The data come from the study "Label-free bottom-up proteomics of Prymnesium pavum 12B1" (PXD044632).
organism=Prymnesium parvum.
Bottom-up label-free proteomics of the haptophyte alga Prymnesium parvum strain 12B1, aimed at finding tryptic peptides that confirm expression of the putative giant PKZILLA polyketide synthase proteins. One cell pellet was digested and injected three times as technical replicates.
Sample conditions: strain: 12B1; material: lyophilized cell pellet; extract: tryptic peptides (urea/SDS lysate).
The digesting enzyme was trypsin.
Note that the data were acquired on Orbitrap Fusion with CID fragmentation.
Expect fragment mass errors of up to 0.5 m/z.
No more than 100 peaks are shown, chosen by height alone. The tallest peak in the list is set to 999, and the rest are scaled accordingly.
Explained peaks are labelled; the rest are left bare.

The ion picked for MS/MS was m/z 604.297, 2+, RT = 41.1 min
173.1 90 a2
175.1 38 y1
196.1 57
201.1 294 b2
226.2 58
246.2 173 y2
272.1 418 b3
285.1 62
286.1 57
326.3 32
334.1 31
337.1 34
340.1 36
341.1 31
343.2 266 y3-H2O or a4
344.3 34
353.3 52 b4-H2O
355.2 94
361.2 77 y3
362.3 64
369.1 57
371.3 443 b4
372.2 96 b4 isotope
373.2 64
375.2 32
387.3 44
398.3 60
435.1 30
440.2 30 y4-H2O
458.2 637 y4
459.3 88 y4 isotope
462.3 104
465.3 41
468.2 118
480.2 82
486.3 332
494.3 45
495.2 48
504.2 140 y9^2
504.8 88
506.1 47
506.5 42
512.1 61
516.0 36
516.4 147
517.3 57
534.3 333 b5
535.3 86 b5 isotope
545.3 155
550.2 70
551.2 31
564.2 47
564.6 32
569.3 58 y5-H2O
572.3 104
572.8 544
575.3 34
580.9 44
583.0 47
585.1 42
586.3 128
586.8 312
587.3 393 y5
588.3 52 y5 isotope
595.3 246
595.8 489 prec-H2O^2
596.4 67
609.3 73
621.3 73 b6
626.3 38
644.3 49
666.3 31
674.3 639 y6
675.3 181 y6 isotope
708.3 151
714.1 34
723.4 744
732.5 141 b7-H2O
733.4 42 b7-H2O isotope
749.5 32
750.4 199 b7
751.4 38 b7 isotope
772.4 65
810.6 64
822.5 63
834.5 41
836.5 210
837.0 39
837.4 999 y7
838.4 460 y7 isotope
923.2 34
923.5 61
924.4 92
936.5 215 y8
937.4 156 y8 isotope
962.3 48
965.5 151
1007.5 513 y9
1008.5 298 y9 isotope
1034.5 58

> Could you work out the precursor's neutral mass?
Neutral mass: 1206.579 Da; formula: (m/z − 1.00728) × 2.

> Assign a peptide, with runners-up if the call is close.
TVAVYSEPDAR - 0.99

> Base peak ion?
That peak, m/z 837.4, is y7: the last 7 residues (YSEPDAR), charge 1+.

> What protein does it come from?
Propionyl-CoA carboxylase alpha chain, mitochondrial (AB1Y20_020097, A0AB34JU76), residues 36 to 46.